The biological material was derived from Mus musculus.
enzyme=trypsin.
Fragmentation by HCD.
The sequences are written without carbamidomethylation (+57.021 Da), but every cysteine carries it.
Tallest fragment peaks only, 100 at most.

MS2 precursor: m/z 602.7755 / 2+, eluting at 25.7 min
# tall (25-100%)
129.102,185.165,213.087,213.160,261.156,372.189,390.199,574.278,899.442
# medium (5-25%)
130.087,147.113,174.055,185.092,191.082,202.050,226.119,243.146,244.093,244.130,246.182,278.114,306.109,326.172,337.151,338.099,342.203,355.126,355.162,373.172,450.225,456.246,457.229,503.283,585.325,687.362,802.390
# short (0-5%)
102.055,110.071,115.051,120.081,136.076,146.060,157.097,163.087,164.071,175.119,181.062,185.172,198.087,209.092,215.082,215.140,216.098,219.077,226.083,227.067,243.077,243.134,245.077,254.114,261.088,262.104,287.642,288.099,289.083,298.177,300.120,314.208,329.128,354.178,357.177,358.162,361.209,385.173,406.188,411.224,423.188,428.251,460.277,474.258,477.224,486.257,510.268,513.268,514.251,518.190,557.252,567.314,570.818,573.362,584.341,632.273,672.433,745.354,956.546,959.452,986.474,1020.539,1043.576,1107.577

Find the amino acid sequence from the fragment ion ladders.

A neutral mass of 1203.536 Da follows from the precursor at m/z 602.7755 with charge 2+.

y fragments, read from the C-terminus, starting with one water and one proton (19.018):
y1 175.119: +156.101 = R
y3 406.188: +231.069 = maybe A + C(+57.02); order not shown
y4 477.224: +71.036 = A
y5 574.278: +97.054 = P
y6 687.362: +113.084 = L/I
y7 802.390: +115.028 = D
y8 899.442: +97.052 = P
y9 986.474: +87.032 = S
The last y ion falls 218.07 short of MH+, which corresponds to maybe A + M(+15.99), or M + S; order not shown

b series, N-terminal residue first, counted from a proton (1.007):
b? 306.109: +305.102 = residues not identified by this step
b? 518.190: +212.081 = maybe D + P; order not shown

Result: <218.07>SPDLPA<231.069>R, incomplete where a mass is shown. Leu and Ile weigh the same, so both are written L.

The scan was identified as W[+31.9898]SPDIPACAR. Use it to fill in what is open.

W[+31.9898] weighs 218.069, for the gap of 218.07.
C[+57.0215]A weighs 231.068, for the gap of 231.069.
Total: 1203.534 Da calculated, 1203.536 Da from the precursor.

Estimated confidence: 90%
Annotation: 175.119 [y1], 191.082 [a1], 278.114 [a2], 287.642 [y5(2+)], 288.099 [b2-H2O], 300.120 [int(SPD)], 306.109 [b2], 326.172 [int(PDI)], 329.128 [int(PAC)], 406.188 [y3], 450.225 [y8(2+)], 477.224 [y4], 518.190 [b4], 557.252 [y5-NH3], 574.278 [y5], 687.362 [y6], 802.390 [y7], 899.442 [y8], 986.474 [y9]